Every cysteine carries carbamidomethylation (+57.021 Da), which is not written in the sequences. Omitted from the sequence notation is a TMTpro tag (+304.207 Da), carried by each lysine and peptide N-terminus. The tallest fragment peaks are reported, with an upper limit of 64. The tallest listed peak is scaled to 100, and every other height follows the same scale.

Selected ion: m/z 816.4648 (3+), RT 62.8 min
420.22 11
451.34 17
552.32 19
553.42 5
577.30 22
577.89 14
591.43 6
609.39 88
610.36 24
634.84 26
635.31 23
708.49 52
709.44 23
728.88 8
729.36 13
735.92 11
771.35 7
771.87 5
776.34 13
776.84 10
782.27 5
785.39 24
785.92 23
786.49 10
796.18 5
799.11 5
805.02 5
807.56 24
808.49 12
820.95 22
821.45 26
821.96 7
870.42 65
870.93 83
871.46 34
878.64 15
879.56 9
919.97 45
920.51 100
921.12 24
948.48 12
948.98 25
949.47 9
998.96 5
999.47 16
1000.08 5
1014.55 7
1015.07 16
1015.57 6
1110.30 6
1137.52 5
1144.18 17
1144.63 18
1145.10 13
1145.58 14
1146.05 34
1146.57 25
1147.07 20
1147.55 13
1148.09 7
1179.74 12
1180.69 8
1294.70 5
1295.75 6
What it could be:
1. DGKEDDTSLAVVGTK - 0.99
Mods: only the fixed ones
Formula: C87[13C]21H182N20[15N]6O36
Backbone bonds with an ion: 10 of 14
From protein: DUF8017 domain-containing protein (KY5_1024, A0A291Q358)
Peaks accounted for:
420.22 11 b1
451.34 17 y1
552.32 19 y2
553.42 5 y2 iso1
577.30 22 b5^2
577.89 14 unknown
591.43 6 y3-18
609.39 88 y3
610.36 24 y3 iso1
634.84 26 b6^2
635.31 23 unknown
708.49 52 y4
709.44 23 y4 iso1
728.88 8 unknown
729.36 13 b8^2
735.92 11 unknown
771.35 7 unknown
771.87 5 unknown
776.34 13 unknown
776.84 10 unknown
782.27 5 unknown
785.39 24 b9^2
785.92 23 unknown
786.49 10 unknown
796.18 5 unknown
799.11 5 unknown
805.02 5 unknown
807.56 24 y5
808.49 12 y5 iso1
820.95 22 b10^2
821.45 26 unknown
821.96 7 unknown
870.42 65 unknown
870.93 83 b11^2
871.46 34 unknown
878.64 15 y6
879.56 9 y6 iso1
919.97 45 b12^2
920.51 100 unknown
921.12 24 unknown
948.48 12 unknown
948.98 25 b13^2
949.47 9 unknown
998.96 5 unknown
999.47 16 b14^2
1000.08 5 unknown
1014.55 7 unknown
1015.07 16 y14^2
1015.57 6 unknown
1110.30 6 unknown
1137.52 5 unknown
1144.18 17 unknown
1144.63 18 unknown
1145.10 13 unknown
1145.58 14 unknown
1146.05 34 unknown
1146.57 25 unknown
1147.07 20 unknown
1147.55 13 unknown
1148.09 7 unknown
1179.74 12 y9
1180.69 8 y9 iso1
1294.70 5 y10
1295.75 6 unknown

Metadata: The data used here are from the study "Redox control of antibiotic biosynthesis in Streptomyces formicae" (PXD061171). The sample material stems from Streptomyces formicae. The sample: material: whole-cell biomass; medium: SFM agar; time: 5 days growth. Protease for the digest: trypsin. Fragmentation was carried out by CID, with Orbitrap Eclipse as the instrument. Fragment m/z values are accurate only to about 0.5.